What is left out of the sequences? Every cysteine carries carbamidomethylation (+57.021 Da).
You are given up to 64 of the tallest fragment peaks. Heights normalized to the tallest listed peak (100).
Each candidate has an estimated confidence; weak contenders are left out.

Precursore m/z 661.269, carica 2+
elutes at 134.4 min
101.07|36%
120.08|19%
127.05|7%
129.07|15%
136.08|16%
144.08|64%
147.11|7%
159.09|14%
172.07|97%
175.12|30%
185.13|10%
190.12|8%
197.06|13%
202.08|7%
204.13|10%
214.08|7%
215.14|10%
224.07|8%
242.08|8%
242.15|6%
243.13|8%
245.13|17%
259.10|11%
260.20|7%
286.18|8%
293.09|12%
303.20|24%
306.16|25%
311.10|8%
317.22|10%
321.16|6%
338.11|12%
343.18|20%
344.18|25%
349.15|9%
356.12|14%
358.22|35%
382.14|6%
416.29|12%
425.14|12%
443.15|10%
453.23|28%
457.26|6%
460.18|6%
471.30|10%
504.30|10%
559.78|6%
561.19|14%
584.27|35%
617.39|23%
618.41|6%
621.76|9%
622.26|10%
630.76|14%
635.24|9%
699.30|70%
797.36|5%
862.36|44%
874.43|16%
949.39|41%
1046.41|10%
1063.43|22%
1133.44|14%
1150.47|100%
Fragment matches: y1 +R at 175.12, y2 +M at 306.16, y3 +F at 453.23, y4 +M at 584.27, y5 +D at 699.30, y6 +Y at 862.36, y7 +S at 949.39, y8 +N at 1063.43, y9 +S at 1150.47, b1 +(+43.01)-Q at 172.07, b2 +S at 259.10, b4 +NS at 460.18, y8-NH3 at 1046.41, y9-NH3 at 1133.44, b2-NH3 at 242.08, b3-NH3 at 356.12, b4-NH3 at 443.15, a1 at 144.08, internal SN at 202.08, immonium Q at 101.07, immonium F at 120.08, immonium Y at 136.08
Match: (+43.01)-QSNSYDMFMR 99%
Modified residues: carbamylation on the N-terminus | Observed mass: 1320.523 Da | Residues the ladder does not order: none

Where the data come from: Sample species: Homo sapiens. Recorded for this sample: material: cells; strain: 143B.TK- and its rho0 derivative (mixed); method: SILAC labelling, Q Exactive; silac mix: rho0 cells versus parental 143B.TK- cells. Protein cleavage by trypsin. Peptide fragmentation: HCD.